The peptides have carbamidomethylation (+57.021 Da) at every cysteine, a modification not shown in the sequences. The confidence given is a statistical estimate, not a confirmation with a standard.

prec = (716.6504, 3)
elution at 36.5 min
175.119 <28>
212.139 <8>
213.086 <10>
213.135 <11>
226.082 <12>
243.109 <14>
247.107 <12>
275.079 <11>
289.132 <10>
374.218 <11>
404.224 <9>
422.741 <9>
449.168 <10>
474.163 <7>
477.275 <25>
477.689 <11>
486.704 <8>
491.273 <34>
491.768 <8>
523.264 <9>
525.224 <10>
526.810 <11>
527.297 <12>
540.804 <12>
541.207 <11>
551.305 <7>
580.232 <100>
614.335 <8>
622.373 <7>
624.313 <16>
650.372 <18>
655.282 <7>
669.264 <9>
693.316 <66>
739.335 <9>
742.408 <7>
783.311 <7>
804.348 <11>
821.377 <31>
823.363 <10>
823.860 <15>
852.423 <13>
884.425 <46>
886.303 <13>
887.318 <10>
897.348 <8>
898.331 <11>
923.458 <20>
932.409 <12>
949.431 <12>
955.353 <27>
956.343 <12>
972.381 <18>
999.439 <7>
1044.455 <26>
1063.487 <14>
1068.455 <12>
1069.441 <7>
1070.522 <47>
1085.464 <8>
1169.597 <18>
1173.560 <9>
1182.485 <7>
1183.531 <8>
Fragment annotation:
| m/z | ion |
|---|---|
| 175.119 | y1 |
| 580.232 | y5 |
| 693.316 | y6 |
| 821.377 | y7 |
| 949.431 | y8 |
| 972.381 | b8 |
| 1085.464 | b9 |
| 289.132 | y2-NH3 |
| 449.168 | y3-NH3 |
| 804.348 | y7-NH3 |
| 932.409 | y8-NH3 |
| 541.207 | b4-NH3 |
| 669.264 | b5-NH3 |
| 783.311 | b6-NH3 |
| 897.348 | b7-H2O |
| 898.331 | b7-NH3 |
| 955.353 | b8-NH3 |
| 477.689 | b8-H2O(2+) |
| 1182.485 | b10-NH3 |
| 655.282 | b11-H2O(2+) |
| 243.109 | QN internal |
| 275.079 | GGC internal |
What it could be:
#1 QYEHQNDGINQQLGGCMR [probable, 90%]
Chemical formula: C86H134N30O31S2
Calculated monoisotopic mass: 2146.9273 Da
Error: +1.0 ppm
Explained intensity: 43%
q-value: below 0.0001
From protein: L-type lectin-like domain-containing protein (DPMN_140559, A0A9D4JGT0)
Neutral mass: 2146.929 Da
Order taken from the database: Q1-G8, G14-M17
Likely interfering peptide: KRHEVPPHVFAITDNAYR (3+), giving y4 523.264, b4 551.305, b5 650.372, y6 739.335, y7 852.423, y8 923.458, y9 1070.522, y10 1169.597

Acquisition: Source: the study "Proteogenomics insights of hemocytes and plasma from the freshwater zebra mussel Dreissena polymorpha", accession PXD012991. Species sampled: Dreissena polymorpha. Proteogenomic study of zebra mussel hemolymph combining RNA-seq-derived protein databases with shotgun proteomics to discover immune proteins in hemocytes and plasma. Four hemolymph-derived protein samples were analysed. Protease for the digest: trypsin. The instrument used was Q Exactive.